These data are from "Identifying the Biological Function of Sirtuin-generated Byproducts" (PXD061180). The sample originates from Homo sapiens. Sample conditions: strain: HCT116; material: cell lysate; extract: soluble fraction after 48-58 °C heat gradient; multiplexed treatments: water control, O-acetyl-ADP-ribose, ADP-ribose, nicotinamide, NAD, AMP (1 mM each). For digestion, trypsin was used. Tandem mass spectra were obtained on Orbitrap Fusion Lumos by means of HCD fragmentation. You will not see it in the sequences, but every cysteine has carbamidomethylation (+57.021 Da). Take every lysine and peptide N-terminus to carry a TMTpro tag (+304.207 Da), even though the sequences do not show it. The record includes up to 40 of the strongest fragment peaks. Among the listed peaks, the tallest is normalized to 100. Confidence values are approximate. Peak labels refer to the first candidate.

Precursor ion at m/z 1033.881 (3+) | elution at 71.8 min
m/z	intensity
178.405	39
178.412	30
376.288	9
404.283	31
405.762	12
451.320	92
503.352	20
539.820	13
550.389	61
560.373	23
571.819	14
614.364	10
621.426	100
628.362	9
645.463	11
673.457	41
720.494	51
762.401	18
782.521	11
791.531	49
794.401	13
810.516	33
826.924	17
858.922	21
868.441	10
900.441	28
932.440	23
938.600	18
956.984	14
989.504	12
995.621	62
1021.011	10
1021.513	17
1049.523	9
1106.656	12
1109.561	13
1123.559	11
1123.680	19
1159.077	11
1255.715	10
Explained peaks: {"451.32": "y1 +K", "550.39": "y2 +V", "621.43": "y3 +A", "720.49": "y4 +V", "791.53": "y5 +A", "938.60": "y6 +F", "995.62": "y7 +G", "1123.68": "y8 +Q", "404.28": "b1 +V", "503.35": "b2 +V", "560.37": "b3 +G", "673.46": "b4 +I", "810.52": "b5 +H", "405.76": "b5++", "571.82": "b8++ +M[+15.9949]QG", "1255.72": "b9 +L", "628.36": "b9++", "794.40": "b12++ +GCD", "858.92": "b13++ +E", "932.44": "b14++ +M[+15.9949]", "1106.66": "y8-NH3", "376.29": "a1", "645.46": "a4", "782.52": "a5"}
Assignment: VVGIHM[+15.9949]QGLGCDEM[+15.9949]LQGFAVAVK, 99%
PTMs: oxidation on M6 and oxidation on M14
Theoretical neutral mass: 3098.6212 Da
Matched intensity: 74%
Bond coverage: 18 of 22
Species: Homo sapiens
Observed mass: 3098.621 Da